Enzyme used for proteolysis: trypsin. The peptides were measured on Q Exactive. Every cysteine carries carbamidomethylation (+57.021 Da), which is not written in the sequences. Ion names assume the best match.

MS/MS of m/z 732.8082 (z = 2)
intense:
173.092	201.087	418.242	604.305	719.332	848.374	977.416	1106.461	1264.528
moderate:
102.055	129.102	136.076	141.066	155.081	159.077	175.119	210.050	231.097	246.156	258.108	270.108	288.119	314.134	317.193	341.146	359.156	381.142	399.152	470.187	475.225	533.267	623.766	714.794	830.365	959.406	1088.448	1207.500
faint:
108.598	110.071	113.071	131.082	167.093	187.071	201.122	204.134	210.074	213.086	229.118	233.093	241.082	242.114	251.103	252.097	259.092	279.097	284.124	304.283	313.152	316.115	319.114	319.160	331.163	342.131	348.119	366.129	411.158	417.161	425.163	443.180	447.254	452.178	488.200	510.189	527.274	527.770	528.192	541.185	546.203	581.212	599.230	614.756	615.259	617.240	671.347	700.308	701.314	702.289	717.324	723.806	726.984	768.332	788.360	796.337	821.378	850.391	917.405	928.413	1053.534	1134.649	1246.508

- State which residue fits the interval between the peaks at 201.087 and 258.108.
  Subtraction gives 57.021, which matches the residue mass of glycine (G) (57.021).

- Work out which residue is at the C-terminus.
  Arginine (R).

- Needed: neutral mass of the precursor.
  1463.602 Da, which is the difference m/z − 1.00728 multiplied by 2.

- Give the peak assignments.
  m/z 175.119: y1
m/z 246.156: y2
m/z 317.193: y3
m/z 418.242: y4
m/z 533.267: y5
m/z 604.305: y6
m/z 719.332: y7
m/z 848.374: y8
m/z 977.416: y9
m/z 1106.461: y10
m/z 1207.500: y11
m/z 1264.528: y12
m/z 201.087: b2
m/z 258.108: b3
m/z 359.156: b4
m/z 488.200: b5
m/z 617.240: b6
m/z 830.365: y8-H2O
m/z 959.406: y9-H2O
m/z 1088.448: y10-H2O
m/z 1246.508: y12-H2O
m/z 623.766: y12-H2O^2
m/z 341.146: b4-H2O
m/z 470.187: b5-H2O
m/z 599.230: b6-H2O
m/z 173.092: a2
m/z 331.163: a4
m/z 723.806: p-H2O^2
m/z 131.082: internal GT-CO
m/z 141.066: internal GT-H2O
m/z 159.077: internal GT
m/z 187.071: internal EG
m/z 213.086: internal TE-H2O
m/z 231.097: internal TE
m/z 241.082: internal EE-H2O
m/z 259.092: internal EE
m/z 270.108: internal EGT-H2O
m/z 288.119: internal EGT
m/z 316.115: internal EDA
m/z 417.161: internal EGTE
m/z 102.055: Imm-E

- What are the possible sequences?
  AEGTEEEDADTAAR
ID confidence: confident

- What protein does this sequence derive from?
  Transmembrane protein (TGGT1_237015, S7UR36), residues 185 to 198.

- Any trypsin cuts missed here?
  Count: 0.

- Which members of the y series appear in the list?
  y1, y2, y3, y4, y5, y6, y7, y8, y9, y10, y11 and y12.